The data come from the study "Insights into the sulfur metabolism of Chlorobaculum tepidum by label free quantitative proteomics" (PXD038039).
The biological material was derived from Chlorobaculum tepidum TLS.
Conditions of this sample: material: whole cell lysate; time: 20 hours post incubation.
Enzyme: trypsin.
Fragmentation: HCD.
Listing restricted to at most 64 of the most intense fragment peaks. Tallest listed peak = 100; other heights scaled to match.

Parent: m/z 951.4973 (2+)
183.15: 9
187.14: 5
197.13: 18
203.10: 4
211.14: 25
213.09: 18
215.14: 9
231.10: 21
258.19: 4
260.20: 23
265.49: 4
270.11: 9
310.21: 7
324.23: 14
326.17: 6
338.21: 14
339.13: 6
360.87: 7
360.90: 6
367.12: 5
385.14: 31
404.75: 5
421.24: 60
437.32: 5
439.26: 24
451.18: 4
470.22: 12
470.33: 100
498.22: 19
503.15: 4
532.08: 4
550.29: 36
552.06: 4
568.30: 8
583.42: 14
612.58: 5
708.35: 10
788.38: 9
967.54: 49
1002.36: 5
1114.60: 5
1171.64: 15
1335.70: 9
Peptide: [-18.0106]-ELLTEYGFPGDDIPIIK
ID confidence: likely, 75%
Other candidates: other [unlikely, 25%]
Measured neutral mass: 1900.980 Da
Labelled peaks:
internal-IP-CO	183.15
internal-LT-CO	187.14
a2	197.13
internal-TE-CO	203.10
internal-IP	211.14
internal-TE-H2O	213.09
internal-LT	215.14
internal-TE	231.10
y2	260.20
internal-PGD	270.11
a3	310.21
internal-IPI	324.23
internal-DIP	326.17
b3	338.21
internal-PGDD	385.14
b4-H2O	421.24
b4	439.26
internal-TEYG	451.18
y4	470.33
internal-PGDDI	498.22
b5-H2O	550.29
b5	568.30
y5	583.42
b7	788.38
y9	967.54
y11	1171.64